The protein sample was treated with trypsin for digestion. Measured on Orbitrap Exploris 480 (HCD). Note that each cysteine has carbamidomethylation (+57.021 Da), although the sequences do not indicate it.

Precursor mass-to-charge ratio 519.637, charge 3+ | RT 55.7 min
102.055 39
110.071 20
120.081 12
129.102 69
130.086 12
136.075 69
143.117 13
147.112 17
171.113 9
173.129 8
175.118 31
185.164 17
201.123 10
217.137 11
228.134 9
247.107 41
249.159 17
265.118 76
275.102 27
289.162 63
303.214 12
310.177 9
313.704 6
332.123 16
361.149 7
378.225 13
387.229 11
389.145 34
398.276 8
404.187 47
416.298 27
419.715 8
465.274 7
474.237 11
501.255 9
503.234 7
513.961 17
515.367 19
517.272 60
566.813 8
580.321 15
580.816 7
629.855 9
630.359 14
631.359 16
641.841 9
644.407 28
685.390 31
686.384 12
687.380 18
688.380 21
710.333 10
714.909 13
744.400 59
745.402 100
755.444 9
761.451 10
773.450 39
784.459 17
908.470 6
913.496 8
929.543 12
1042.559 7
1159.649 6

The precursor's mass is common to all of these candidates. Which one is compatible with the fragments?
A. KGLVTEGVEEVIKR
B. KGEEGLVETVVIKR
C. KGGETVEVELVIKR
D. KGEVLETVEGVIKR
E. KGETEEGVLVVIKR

Choice A (KGLVTEGVEEVIKR).

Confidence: 0.99
Explained peaks:
102.055 Imm-E
175.118 y1
303.214 y2
313.704 y5-H2O++
378.225 y6-H2O++
387.229 y6++
398.276 b4
416.298 y3
465.274 y8++
513.961 parent-NH3+++
515.367 y4
580.321 y10++
629.855 y11++
644.407 y5
685.390 b7
714.909 y13++
755.444 y6-H2O
773.450 y6
784.459 b8
913.496 b9
929.543 y8
Probable second peptide in the scan: EYGGLLDNR, 2+, precursor 518.76. Ions: y2 289.162, y3 404.187, y4 517.272, y5 630.359, y6 687.380, y7 744.400